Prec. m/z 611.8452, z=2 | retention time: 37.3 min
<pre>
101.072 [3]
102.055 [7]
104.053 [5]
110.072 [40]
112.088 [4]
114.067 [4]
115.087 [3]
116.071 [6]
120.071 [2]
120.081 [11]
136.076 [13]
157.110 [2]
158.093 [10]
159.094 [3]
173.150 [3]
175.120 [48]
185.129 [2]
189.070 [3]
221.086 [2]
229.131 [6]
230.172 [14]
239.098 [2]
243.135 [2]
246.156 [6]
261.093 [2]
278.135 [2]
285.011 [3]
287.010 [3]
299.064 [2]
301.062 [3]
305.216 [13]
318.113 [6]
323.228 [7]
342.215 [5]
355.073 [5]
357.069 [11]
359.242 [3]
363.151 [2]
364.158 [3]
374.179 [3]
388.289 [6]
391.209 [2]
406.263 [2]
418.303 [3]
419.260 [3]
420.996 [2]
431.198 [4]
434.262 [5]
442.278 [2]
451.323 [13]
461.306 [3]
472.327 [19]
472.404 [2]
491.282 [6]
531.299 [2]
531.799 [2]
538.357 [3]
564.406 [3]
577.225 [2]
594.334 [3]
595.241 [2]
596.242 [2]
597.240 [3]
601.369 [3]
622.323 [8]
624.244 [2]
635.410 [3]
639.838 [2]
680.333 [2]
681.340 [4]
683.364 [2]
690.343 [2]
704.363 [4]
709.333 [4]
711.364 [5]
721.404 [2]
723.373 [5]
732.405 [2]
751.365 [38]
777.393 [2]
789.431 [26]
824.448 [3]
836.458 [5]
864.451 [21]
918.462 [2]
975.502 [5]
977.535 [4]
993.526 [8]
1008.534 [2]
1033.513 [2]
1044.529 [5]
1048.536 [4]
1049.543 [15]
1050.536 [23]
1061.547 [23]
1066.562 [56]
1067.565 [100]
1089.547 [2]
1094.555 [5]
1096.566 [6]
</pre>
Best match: (+304.21)-EGMELLAR [0.99]
Intensity explained: 35%
Source protein: Rab3 GTPase-activating protein non-catalytic subunit (Rab3gap2, Q8BMG7)
Species: Mus musculus
Precursor neutral mass: 1221.676 Da
Annotated peaks: 175.12 = y1 +R, 246.16 = y2 +A, 359.24 = y3 +L, 472.33 = y4 +L, 601.37 = y5 +E, 732.41 = y6 +M, 789.43 = y7 +G, 434.26 = b1 +(+304.21)-E, 491.28 = b2 +G, 622.32 = b3 +M, 751.37 = b4 +E, 864.45 = b5 +L, 977.54 = b6 +L, 157.11 = y1-H2O, 158.09 = y1-NH3, 229.13 = y2-NH3, 342.22 = y3-NH3, 406.26 = a1, 723.37 = a4, 836.46 = a5, 318.11 = internal GME, 374.18 = internal MEL, 431.20 = internal GMEL, 102.06 = imm E, 104.05 = imm M, 112.09 = imm R-NH3, 305.22 = cleaved tag

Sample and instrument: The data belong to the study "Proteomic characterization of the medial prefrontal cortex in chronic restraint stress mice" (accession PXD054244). Sample organism: Mus musculus. Sample details: material: medial prefrontal cortex. Peptides were generated by digestion with trypsin. The peptides were measured on Orbitrap Fusion Lumos.